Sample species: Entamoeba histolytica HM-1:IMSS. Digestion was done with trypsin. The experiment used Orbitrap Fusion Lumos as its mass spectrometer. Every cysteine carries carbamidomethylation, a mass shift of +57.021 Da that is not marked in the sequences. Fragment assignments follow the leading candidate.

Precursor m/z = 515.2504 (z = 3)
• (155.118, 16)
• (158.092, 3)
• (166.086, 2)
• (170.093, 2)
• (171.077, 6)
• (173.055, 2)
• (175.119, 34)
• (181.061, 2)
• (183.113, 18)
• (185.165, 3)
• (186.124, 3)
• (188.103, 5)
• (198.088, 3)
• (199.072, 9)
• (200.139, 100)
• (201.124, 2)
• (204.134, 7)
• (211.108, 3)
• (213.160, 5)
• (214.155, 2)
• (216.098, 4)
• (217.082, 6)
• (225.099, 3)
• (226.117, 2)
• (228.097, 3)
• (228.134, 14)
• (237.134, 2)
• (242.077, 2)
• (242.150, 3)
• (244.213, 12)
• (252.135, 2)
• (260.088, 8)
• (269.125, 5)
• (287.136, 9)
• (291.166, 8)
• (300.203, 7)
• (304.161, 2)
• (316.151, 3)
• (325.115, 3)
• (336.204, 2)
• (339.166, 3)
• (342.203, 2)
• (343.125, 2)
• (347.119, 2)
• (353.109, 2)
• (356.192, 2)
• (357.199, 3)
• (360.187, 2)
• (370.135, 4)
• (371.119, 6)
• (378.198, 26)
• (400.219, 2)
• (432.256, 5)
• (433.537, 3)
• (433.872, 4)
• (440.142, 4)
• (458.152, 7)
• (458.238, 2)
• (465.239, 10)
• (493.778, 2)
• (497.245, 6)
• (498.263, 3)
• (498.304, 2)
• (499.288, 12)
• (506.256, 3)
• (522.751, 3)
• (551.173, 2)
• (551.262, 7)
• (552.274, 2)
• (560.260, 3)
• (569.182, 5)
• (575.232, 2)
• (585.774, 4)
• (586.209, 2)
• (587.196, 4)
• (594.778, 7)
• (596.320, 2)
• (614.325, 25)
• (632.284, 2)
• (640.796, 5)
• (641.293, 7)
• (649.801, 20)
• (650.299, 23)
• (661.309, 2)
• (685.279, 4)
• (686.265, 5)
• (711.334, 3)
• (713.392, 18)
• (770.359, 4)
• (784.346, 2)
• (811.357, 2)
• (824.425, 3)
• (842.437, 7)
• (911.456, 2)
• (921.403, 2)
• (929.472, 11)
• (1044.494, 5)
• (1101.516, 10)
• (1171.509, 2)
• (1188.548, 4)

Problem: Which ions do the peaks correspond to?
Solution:
m/z 204.13: y2
m/z 291.17: y3
m/z 378.20: y4
m/z 614.33: y6
m/z 713.39: y7
m/z 357.20: y7(2+)
m/z 842.44: y8
m/z 929.47: y9
m/z 465.24: y9(2+)
m/z 1044.49: y10
m/z 522.75: y10(2+)
m/z 1101.52: y11
m/z 551.26: y11(2+)
m/z 1188.55: y12
m/z 594.78: y12(2+)
m/z 228.13: b2
m/z 356.19: b3
m/z 186.12: y2-H2O
m/z 360.19: y4-H2O
m/z 497.25: y5-H2O
m/z 596.32: y6-H2O
m/z 824.43: y8-H2O
m/z 911.46: y9-H2O
m/z 585.77: y12-H2O(2+)
m/z 649.80: y13-H2O(2+)
m/z 650.30: y13-NH3(2+)
m/z 211.11: b2-NH3
m/z 339.17: b3-NH3
m/z 685.28: b7-NH3
m/z 200.14: a2
m/z 173.06: int(GD)
m/z 188.10: int(QS-CO)
m/z 198.09: int(QS-H2O)
m/z 199.07: int(SE-H2O)
m/z 214.16: int(IQ-CO)
m/z 216.10: int(QS)
m/z 217.08: int(SE)
m/z 225.10: int(HS)
m/z 237.13: int(VH)
m/z 242.08: int(SGD-H2O)
m/z 242.15: int(IQ)
m/z 260.09: int(SGD)
m/z 316.15: int(SEV)
m/z 336.20: int(VVH)
m/z 347.12: int(SGDS)

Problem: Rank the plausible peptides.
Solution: NIQSGDSEVVHSSGK
Match confidence: confident

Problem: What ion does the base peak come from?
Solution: Identity of m/z 200.139: a2 - the first 2 residues (NI), charge 1+, minus CO.

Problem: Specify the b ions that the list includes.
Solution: b2 and b3.